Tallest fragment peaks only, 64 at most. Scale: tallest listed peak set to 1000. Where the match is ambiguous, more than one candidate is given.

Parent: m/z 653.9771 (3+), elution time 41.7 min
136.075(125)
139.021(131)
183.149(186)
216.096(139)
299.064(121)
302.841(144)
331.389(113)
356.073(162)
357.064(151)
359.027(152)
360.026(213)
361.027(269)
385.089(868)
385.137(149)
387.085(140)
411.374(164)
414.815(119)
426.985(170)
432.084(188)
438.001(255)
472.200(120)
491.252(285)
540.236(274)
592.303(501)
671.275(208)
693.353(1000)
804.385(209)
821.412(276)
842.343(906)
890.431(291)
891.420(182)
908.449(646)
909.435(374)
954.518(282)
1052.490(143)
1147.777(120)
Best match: DSSHLMNGPISQTTSQTR (good, 90%)
Modified residues: none
Chemical formula: C78H130N26O31S
Calculated monoisotopic mass: 1958.9116 Da
Error: -1.1 ppm
Matched intensity: 52%
Backbone bonds with an ion: 8 of 17
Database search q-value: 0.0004
Taxon: Mus musculus
Labelled peaks: 216.096 -> int. SQ, 491.252 -> y4, 540.236 -> b5, 592.303 -> y5, 671.275 -> b6, 693.353 -> y6, 804.385 -> y7-NH3, 821.412 -> y7, 842.343 -> b8, 890.431 -> y8-H2O, 891.420 -> y8-NH3, 908.449 -> y8, 1052.490 -> b10

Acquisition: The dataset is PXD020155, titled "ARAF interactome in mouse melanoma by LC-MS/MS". Sample organism: Mus musculus. Conditions of this sample: strain: NRAS-mutated mouse melanoma cells; material: cultured melanoma cells; medium: HAM F-12 with 10% fetal bovine serum; extract: anti-ARAF immunoprecipitation, on-bead tryptic digest. The protease used was trypsin. The peptide ions were fragmented by HCD; the mass spectrometer was Q Exactive HF-X.